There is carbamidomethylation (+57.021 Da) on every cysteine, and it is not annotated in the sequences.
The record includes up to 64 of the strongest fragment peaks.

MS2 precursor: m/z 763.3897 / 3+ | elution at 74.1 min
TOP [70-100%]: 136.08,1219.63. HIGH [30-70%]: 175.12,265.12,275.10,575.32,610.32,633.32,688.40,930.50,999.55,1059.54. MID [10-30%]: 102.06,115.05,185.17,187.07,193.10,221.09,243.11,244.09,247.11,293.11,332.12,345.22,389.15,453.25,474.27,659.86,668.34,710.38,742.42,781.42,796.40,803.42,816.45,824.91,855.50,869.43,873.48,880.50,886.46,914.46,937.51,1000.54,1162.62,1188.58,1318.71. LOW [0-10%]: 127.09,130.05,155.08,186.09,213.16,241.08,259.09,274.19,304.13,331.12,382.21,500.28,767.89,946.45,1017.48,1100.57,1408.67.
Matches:
* LVGPPPGYVGYEEGGQLTEAVR: 99%
Modified residues: none
Chemical formula: C103H158N26O33
Calculated mass: 2287.1485 Da
Error: -0.5 ppm
Share of listed intensity explained: 62%
Backbone bonds with an ion: 15 of 21
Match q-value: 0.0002
Protein: Chaperone protein ClpB (clpB, Q187Y8)
Species: Clostridioides difficile
Fragment assignments: immonium E = 102.06; internal-GG = 115.05; internal-GP-CO = 127.09; immonium Y = 136.08; internal-GP = 155.08; y1 = 175.12; a2 = 185.17; internal-GQ = 186.09; internal-EG = 187.07; internal-GY-CO = 193.10; b2 = 213.16; internal-GY = 221.09; internal-EE-H2O = 241.08; internal-GGQ = 243.11; internal-EGG = 244.09; internal-EE = 259.09; internal-YE-CO = 265.12; y2 = 274.19; internal-YE-H2O = 275.10; internal-YE = 293.11; y3 = 345.22; y4 = 474.27; y5 = 575.32; y6 = 688.40; b8 = 781.42; y7 = 816.45; y8 = 873.48; b9 = 880.50; y9 = 930.50; b10 = 937.51; y10 = 1059.54; b11 = 1100.57; y11 = 1188.58; y13 = 1408.67

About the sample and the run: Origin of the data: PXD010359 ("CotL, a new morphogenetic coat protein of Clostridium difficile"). organism=Clostridioides difficile 630. Sample conditions: strain: 630; material: spores; extract: total spore proteins, urea 8 M. The proteins underwent trypsin digestion. Recorded with HCD fragmentation (instrument: Q Exactive HF).